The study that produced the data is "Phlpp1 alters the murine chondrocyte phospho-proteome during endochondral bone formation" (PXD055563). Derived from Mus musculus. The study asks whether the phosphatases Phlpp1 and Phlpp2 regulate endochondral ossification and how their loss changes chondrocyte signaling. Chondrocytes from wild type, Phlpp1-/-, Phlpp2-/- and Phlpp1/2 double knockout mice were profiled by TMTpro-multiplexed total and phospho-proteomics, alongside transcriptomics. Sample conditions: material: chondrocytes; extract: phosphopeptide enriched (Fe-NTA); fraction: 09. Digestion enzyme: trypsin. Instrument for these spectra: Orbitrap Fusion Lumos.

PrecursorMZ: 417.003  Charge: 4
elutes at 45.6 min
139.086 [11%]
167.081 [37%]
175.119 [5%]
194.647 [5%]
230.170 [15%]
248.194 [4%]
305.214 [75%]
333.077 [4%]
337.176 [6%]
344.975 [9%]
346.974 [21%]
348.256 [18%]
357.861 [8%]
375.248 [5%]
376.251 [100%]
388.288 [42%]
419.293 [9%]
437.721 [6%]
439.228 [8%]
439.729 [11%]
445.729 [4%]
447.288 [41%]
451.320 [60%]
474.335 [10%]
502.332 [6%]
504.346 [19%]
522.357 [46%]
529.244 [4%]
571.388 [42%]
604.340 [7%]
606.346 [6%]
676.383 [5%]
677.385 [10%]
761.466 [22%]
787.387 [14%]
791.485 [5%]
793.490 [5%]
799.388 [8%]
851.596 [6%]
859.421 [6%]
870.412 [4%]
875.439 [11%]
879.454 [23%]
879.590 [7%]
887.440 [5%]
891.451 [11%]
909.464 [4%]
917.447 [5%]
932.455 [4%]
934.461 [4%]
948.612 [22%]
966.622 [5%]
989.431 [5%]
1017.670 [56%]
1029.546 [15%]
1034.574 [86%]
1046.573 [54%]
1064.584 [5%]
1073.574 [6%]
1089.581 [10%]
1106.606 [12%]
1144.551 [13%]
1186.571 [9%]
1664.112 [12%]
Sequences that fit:
1) (tmtpro)-AAK(tmtpro)S(ph)PAK(tmtpro) (confidence 0.99)
Molecular formula: C53[13C]21H129N12[15N]6O21P
Calculated monoisotopic mass: 1663.9844 Da
Share of listed intensity explained: 36%
Bonds covered: 5 of 6
Residues whose order the peaks leave open: S4-P5
Labelled peaks: 376.251 = b1, 305.214 = intact tag, 451.320 = y1, 522.357 = y2, 447.288 = b2, 948.612 = b4-H3PO4, 504.346 = y2-H2O, 348.256 = a1, 419.293 = a2, 879.590 = b3, 851.596 = a3